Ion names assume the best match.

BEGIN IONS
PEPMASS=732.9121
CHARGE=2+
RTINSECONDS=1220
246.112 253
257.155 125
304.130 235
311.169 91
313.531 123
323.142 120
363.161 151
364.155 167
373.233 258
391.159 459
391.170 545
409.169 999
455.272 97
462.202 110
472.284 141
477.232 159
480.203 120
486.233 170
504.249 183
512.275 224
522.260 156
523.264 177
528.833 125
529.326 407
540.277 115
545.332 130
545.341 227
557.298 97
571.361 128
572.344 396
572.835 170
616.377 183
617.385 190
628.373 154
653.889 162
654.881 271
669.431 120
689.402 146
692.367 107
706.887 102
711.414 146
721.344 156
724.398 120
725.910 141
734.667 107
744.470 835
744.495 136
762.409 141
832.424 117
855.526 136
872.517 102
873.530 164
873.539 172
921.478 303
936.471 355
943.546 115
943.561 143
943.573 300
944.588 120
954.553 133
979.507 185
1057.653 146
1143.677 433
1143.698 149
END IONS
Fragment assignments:
- b3-H2O, 304.13
- b4-H2O, 391.16
- b4, 409.17
- y9++, 472.28
- b5-H2O, 504.25
- b5, 522.26
- y10++, 528.83
- y5, 545.34
- y11++, 572.34
- y6, 616.38
- y12++, 653.89
- y13++, 689.40
- b7, 721.34
- parent-NH3++, 724.40
- y7, 744.47
- b8-NH3, 832.42
- y8, 872.52
- y9, 943.57
- y11, 1143.68
Match: SAYSIAQKAGTIVR [high, 99%]
Mods: none | Formula: C64H109N19O20 | Calculated mass: 1463.8096 Da | Precursor error: +0.0 ppm | Matched intensity: 42% | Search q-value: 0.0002 | From protein: 3'(2'),5'-bisphosphate nucleotidase 1 (Bpnt1, Q9Z0S1) | Species: Mus musculus | Order not shown by the fragments: G10-R14

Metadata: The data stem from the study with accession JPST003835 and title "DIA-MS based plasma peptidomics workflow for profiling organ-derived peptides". Derived from Mus musculus. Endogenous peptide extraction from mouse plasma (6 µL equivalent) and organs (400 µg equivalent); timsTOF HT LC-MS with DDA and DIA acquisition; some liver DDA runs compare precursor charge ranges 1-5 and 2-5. Conditions of this sample: material: kidney; extract: endogenous peptide extract. The analysis was done without digesting the sample with a protease. The data come from timsTOF HT.